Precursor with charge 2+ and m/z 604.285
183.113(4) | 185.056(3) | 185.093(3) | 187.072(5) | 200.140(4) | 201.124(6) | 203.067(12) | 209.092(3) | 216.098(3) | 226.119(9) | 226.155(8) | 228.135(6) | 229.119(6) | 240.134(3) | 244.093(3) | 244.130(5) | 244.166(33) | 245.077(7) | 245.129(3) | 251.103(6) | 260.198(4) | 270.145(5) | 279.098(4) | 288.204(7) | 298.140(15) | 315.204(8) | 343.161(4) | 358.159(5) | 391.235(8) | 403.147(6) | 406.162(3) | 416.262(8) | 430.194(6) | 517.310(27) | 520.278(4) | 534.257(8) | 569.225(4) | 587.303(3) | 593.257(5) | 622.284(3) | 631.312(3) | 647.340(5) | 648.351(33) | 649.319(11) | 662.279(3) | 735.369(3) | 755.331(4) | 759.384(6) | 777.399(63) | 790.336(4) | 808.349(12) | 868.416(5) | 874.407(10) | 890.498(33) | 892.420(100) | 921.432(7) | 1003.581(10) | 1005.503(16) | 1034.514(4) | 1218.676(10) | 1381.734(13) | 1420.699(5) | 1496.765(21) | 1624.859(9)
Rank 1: DSLDEMTQLR
Estimated confidence: 0.99
Modifications: none | Formula: C48H82N14O20S | Backbone bonds with an ion: 7 of 9 | From protein: Intracellular protein transport protein USO1 (USO1, P25386) | Protein positions: 804-813
Assigned peaks:
| m/z | ion |
|---|---|
| 288.20 | y2+ |
| 416.26 | y3+ |
| 517.31 | y4+ |
| 648.35 | y5+ |
| 777.40 | y6+ |
| 892.42 | y7+ |
| 1005.50 | y8+ |
| 203.07 | b2+ |
| 759.38 | y6-H2O+ |
| 874.41 | y7-H2O+ |
| 185.06 | b2-H2O+ |
| 298.14 | b3-H2O+ |
| 183.11 | SL-H2O internal |
| 201.12 | SL internal |
| 229.12 | LD internal |
| 245.08 | DE internal |
| 358.16 | LDE internal |

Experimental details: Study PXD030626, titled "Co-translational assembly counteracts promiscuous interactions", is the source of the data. Species sampled: Saccharomyces cerevisiae. The protease here was trypsin. Instrument used: Orbitrap Fusion Lumos. The peak lists were processed by MaxQuant, which moves fragments of known charge to their 1+ m/z.